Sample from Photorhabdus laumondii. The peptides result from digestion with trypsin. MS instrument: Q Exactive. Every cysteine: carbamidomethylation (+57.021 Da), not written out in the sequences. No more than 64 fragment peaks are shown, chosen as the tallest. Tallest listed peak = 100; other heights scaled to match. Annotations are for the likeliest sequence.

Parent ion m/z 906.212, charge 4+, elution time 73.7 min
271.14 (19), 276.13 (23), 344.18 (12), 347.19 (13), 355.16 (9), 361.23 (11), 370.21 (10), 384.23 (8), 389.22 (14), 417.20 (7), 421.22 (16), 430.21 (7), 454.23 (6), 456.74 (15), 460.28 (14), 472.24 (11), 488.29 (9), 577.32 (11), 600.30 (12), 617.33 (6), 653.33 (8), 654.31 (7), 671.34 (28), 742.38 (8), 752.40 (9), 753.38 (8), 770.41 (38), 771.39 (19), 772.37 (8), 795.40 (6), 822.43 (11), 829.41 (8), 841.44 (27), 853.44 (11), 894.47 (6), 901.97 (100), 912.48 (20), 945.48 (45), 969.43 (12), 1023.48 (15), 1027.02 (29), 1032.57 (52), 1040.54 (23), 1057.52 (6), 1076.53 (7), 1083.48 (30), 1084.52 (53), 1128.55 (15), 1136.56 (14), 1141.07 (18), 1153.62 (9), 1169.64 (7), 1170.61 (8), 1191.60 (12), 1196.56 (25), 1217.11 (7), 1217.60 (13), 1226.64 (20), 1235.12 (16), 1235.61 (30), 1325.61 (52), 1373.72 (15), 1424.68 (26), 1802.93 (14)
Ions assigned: 271.14 int AAQ, 344.18 b3+, 347.19 y3+, 370.21 int IQQ, 384.23 int AAQL, 417.20 int STLD, 430.21 int PGFQ, 454.23 b4-H2O+, 472.24 b4+, 600.30 b5+, 653.33 b6-H2O+, 654.31 b6-NH3+, 671.34 b6+, 752.40 b7-H2O+, 753.38 b7-NH3+, 770.41 b7+, 822.43 y7+, 841.44 b8+, 853.44 y15++, 894.47 b9-H2O+, 901.97 y16++, 912.48 b9+, 945.48 y17++, 1027.02 y18++, 1032.57 y9+, 1040.54 b10+, 1084.52 y19++, 1141.07 y20++, 1153.62 b11+, 1169.64 y10+, 1191.60 y21++, 1235.12 y22++, 1235.61 y22++ 13C, 1373.72 y12+, 1802.93 y16+
Proposed peptide: TEIQQAVAAQLSTLDYSPGFQFGHPLSFQLAEK
Chance of being right: 99%
Modifications: none
Elemental formula: C165H249N41O51
Monoisotopic mass: 3620.8151 Da
Matched intensity: 62%
Backbone bonds with an ion: 21 of 32
From protein: Aminotransferase class III-fold pyridoxal phosphate-dependent enzyme (GPY51_20275, A0A6L9JP25)
Protein positions: 65-97
Species: Photorhabdus laumondii
Precursor neutral mass: 3620.819 Da
Further peaks fit a co-eluting peptide: FGALVELNCETDFVAK, 2+, precursor 906.95. Ions: 276.13 b3+, 389.22 b4+, 488.29 b5+, 617.33 b6+, 969.43 y8+, 1083.48 y9+, 1196.56 y10+, 1325.61 y11+, 1424.68 y12+